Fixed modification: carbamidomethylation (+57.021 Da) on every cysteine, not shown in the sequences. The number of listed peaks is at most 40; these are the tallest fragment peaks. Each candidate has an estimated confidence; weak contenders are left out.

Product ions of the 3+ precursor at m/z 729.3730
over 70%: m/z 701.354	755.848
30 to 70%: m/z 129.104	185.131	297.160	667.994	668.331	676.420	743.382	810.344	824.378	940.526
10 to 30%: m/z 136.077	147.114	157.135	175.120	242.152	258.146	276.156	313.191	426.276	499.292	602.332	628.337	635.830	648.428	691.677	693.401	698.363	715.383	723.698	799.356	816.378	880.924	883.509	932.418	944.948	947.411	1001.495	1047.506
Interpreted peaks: [(147.114, "y_1"), (276.156, "y_2"), (701.354, "y_6"), (816.378, "y_7"), (755.848, "y_13^2"), (824.378, "y_14^2"), (880.924, "y_15^2"), (944.948, "y_16^2"), (1001.495, "y_17^2"), (667.994, "y_17^3"), (691.677, "y_18^3"), (185.131, "b_2"), (426.276, "b_4"), (676.420, "b_6"), (743.382, "b_13^2"), (129.104, "y_1-18"), (258.146, "y_2-18"), (799.356, "y_7-17"), (157.135, "a_2"), (648.428, "a_6"), (723.698, "precursor-17^3"), (242.152, "int. LQ"), (297.160, "int. PQA"), (313.191, "int. ALQ"), (668.331, "y_17^3+i")]
Peptide: LALQLHPDRNPDDPQAQ(deam)EK [fair] / LALQLHPDRNPDDPQ(deam)AQEK [speculative]
Localization is not certain.
From protein: DnaJ homolog subfamily B member 11 (DNAJB11, Q9UBS4)
Position in protein: 48-66

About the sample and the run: The sample is from Homo sapiens. Protein cleavage by trypsin. The experiment used HCD for fragmentation.